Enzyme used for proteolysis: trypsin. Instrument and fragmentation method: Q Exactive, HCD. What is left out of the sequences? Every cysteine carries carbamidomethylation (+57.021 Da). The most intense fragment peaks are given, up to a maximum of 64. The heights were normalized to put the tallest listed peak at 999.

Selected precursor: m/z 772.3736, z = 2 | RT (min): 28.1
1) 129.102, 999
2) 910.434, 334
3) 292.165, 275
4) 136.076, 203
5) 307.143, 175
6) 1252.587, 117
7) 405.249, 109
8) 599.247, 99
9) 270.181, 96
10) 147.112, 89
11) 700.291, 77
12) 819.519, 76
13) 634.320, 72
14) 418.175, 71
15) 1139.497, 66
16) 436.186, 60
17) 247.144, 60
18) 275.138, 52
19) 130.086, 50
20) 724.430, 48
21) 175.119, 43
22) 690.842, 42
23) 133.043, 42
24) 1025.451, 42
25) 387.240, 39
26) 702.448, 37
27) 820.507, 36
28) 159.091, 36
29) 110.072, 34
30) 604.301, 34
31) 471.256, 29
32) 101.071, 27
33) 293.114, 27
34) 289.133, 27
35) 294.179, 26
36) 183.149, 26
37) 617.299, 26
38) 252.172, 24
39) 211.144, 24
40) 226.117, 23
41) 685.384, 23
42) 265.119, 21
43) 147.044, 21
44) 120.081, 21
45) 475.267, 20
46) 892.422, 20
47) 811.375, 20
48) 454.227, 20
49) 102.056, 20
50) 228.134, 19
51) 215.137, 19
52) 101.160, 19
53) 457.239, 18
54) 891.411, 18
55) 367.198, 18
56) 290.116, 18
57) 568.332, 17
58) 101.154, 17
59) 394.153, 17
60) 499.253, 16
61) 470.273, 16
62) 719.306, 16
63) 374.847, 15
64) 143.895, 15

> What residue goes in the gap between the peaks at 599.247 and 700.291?
Observed difference: 101.044. Matching residue: threonine (T). Residue mass: 101.048.

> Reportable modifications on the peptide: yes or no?
No, there is none to report.

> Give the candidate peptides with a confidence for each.
YKINDPLTYECK
Conf.: 99%
Competing matches: none

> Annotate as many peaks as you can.
102.056 immonium E; 129.102 y1-H2O; 130.086 y1-NH3; 133.043 immonium C(cam); 136.076 immonium Y; 147.112 y1; 183.149 int. PL-CO; 211.144 int. PL; 215.137 int. LT; 228.134 int. IN; 265.119 int. TY; 275.138 b2-NH3; 289.133 y2-H2O; 290.116 y2-NH3; 292.165 b2; 293.114 int. YE; 307.143 y2; 387.240 b3-H2O; 405.249 b3; 418.175 y3-H2O; 436.186 y3; 471.256 int. KIND; 599.247 y4; 604.301 int. PLTYE; 617.299 b5-NH3; 634.320 b5; 690.842 y11++; 700.291 y5; 892.422 y7-H2O; 910.434 y7; 1025.451 y8; 1139.497 y9; 1252.587 y10

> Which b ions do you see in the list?
b2, b3 and b5.

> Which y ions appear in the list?
y1, y2, y3, y4, y5, y7, y8, y9, y10 and y11.

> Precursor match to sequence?
The error is -4.0 ppm relative to the theoretical m/z of 772.3767.

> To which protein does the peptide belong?
Complement factor H (LOC106595673, A0ABM3CBC1), residues 412 to 423 (not unique: other genes encoding it, 2).